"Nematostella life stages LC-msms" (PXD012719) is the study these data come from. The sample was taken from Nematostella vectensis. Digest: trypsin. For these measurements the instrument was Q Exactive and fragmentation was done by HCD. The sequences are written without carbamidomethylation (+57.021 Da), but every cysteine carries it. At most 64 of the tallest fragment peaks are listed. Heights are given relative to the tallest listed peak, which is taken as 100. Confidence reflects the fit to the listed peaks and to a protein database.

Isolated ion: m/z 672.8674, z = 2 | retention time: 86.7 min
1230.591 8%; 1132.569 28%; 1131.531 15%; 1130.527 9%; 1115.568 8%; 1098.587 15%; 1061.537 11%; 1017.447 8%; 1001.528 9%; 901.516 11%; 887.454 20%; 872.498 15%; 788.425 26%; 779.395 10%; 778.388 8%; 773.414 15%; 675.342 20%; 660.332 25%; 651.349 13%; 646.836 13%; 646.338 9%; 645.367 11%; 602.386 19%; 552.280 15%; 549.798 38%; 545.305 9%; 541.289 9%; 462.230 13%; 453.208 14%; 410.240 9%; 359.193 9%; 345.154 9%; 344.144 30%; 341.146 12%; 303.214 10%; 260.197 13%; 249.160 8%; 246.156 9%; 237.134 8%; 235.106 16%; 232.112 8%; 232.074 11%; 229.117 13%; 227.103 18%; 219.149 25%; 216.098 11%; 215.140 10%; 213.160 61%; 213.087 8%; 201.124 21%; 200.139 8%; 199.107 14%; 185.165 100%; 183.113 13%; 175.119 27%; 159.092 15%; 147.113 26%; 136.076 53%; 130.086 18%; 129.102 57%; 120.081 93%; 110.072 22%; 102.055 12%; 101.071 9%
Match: LVACLLNVSEAR
Certainty: 99%
Theoretical neutral mass: 1343.7231 Da; Precursor error: -2.1 ppm; Protein: glutamate formimidoyltransferase (NEMVEDRAFT_v1g93913, A7RUE4); Protein positions: 6-17; Neutral mass: 1343.720 Da
Matched peaks:
102.055,Imm-E
175.119,y_1
185.165,a_2
213.160,b_2
246.156,y_2
462.230,y_4
675.342,y_6
788.425,y_7
901.516,y_8
1061.537,y_9
1132.569,y_10